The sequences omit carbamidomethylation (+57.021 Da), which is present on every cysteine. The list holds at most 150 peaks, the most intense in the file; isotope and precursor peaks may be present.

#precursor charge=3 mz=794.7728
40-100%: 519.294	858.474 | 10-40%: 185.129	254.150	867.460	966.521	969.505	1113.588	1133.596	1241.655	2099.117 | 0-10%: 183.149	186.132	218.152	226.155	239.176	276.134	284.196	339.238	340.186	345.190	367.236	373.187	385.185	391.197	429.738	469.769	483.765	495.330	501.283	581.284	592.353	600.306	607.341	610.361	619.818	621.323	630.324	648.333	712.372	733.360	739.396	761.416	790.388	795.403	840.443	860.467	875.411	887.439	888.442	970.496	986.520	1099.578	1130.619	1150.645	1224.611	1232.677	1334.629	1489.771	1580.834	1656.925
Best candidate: AIVPGVLKDEQVFQPIEPGFAK
Confidence in the match: 99%
Also possible: nothing close
Theoretical neutral mass: 2381.2995 Da
Mass error: -1.2 ppm
Share of listed intensity explained: 66%
Bonds covered: 11 of 21
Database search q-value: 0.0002
Species: Verticillium dahliae
Observed mass: 2381.297 Da
Stretches of unproven order: A1-I2, P4-D9, E10-Q11, P18-F20, A21-K22
Matched peaks: y2 at 218.152, y5 at 519.294, y6 at 648.333, y7 at 761.416, y8 at 858.474, y8++ at 429.738, y9 at 986.520, y10 at 1133.596, y11 at 1232.677, y13 at 1489.771, y19 at 2099.117, y20++ at 1099.578, b2 at 185.129, b3 at 284.196, b11 at 1150.645, y6-H2O at 630.324, y9-NH3 at 969.505, internal-VPG at 254.150, internal-FQ at 276.134, internal-PIE at 340.186, internal-IVPG at 367.236, internal-FQP at 373.187, internal-PGVLK at 495.330, b2 iso1 at 186.132

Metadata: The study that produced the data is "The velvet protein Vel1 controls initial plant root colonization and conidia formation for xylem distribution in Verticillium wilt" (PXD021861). Organism: Verticillium dahliae JR2. Sample details: strain: JR2; material: mycelium; medium: potato dextrose medium; time: 72 h growth; extract: GFP-Trap affinity pull-down. Proteolytic enzyme: trypsin. Spectrometer: Q Exactive HF. These are deconvoluted peaks, so an ion of higher charge, the precursor included, can appear at its 1+ m/z.